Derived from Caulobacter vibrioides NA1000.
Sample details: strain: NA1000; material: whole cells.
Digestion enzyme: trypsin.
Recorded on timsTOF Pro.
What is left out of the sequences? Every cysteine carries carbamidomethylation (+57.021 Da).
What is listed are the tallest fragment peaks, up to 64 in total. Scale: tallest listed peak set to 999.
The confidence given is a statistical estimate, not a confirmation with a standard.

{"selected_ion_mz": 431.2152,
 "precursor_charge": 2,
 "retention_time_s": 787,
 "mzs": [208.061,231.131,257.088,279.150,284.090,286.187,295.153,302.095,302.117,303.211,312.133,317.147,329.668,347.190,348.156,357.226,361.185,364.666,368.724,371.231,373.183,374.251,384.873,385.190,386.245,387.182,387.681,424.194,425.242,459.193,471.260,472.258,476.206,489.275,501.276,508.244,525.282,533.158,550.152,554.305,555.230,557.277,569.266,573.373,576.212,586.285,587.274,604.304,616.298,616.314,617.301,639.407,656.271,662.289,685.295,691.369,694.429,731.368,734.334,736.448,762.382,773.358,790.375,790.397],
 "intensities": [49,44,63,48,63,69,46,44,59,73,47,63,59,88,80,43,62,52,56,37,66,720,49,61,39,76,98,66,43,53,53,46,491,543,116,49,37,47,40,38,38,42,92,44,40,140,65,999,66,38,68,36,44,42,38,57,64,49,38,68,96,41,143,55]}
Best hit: AWDDARK
Certainty: confident, 99%
Modified residues: none; Molecular formula: C37H56N12O12; Monoisotopic mass: 860.4141 Da; Protein match: Zn-dependent hydrolase, glyoxalase II family (CCNA_00483, A0A0H3C6Y7); Residues: 184-190; Species: Caulobacter vibrioides; Precursor neutral mass: 860.416 Da; Order not shown by the fragments: R6-K7
Assignments: 303.211 y2 | 374.251 y3 | 489.275 y4 | 604.304 y5 | 790.375 y6 | 286.187 y2-NH3 | 357.226 y3-NH3 | 471.260 y4-H2O | 472.258 y4-NH3 | 586.285 y5-H2O | 587.274 y5-NH3 | 773.358 y6-NH3 | 387.182 y6-NH3++ | 302.095 internal DDA